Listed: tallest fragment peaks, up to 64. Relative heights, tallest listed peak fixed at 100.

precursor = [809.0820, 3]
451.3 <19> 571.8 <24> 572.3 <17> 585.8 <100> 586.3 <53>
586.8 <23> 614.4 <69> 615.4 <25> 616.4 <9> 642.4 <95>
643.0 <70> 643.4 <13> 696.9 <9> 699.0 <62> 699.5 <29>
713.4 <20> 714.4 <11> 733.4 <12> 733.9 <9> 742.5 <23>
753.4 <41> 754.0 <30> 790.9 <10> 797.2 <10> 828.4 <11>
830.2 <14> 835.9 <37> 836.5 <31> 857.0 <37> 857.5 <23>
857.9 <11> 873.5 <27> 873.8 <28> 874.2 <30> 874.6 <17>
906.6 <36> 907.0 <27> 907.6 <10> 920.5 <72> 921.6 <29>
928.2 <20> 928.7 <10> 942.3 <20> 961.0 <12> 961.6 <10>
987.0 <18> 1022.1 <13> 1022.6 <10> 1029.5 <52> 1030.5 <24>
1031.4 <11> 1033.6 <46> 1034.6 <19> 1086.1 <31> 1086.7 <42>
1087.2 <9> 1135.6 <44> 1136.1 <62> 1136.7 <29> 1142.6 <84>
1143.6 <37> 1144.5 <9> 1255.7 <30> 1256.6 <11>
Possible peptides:
1. [TMTpro]-LQC[Carbamidomethyl]VDLHIISNDVC[Carbamidomethyl]AQVH: 99%
Modified residues: a TMTpro tag on the N-terminus, carbamidomethylation on C3 and carbamidomethylation on C14 | Molecular formula: C97[13C]7H170N28[15N]2O32S2 | Error: +1.1 ppm | Share of listed intensity explained: 58% | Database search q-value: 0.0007 | Precursor neutral mass: 2424.224 Da | Termini: one end was not made by the enzyme
Peak labels: b7^2+ = 585.8, b8^2+ = 642.4, y10 = 1142.6, b5 = 920.5, y5 = 614.4, b9^2+ = 699.0, y9 = 1029.5, b6 = 1033.6, b17^2+ = 1135.6, y13^2+ = 753.4, b12^2+ = 857.0, y10 M+1 = 1143.6, b13^2+ = 906.6, b16^2+ = 1086.1, y11 = 1255.7, b5 M+1 = 921.6, y5 M+1 = 615.4, y10^2+ = 571.8, y9 M+1 = 1030.5, b10^2+ = 742.5, y6 = 713.4, y8 = 942.3, b6 M+1 = 1034.6, b15^2+ = 1022.1, b10-18^2+ = 733.4, y11 M+1 = 1256.6, y7 = 828.4, y6 M+1 = 714.4, y12^2+ = 696.9

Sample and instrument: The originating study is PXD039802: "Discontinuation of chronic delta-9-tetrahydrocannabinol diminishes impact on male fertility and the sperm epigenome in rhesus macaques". The material is from Macaca mulatta. Adult male rhesus macaques consumed daily THC edibles with stepwise dose increases, then stopped THC; each animal served as its own control. Seminal fluid was sampled before THC, at moderate and heavy THC doses, and after discontinuation, and compared by TMT quantitative proteomics. The sample: run type: fraction series; material: seminal fluid; mixed conditions: pre-THC, moderate THC, heavy THC and post-discontinuation samples plus pooled reference. Protein digestion was performed with trypsin. The instrument was Orbitrap Fusion. Fragment masses are of low resolution, good to about 0.5 m/z.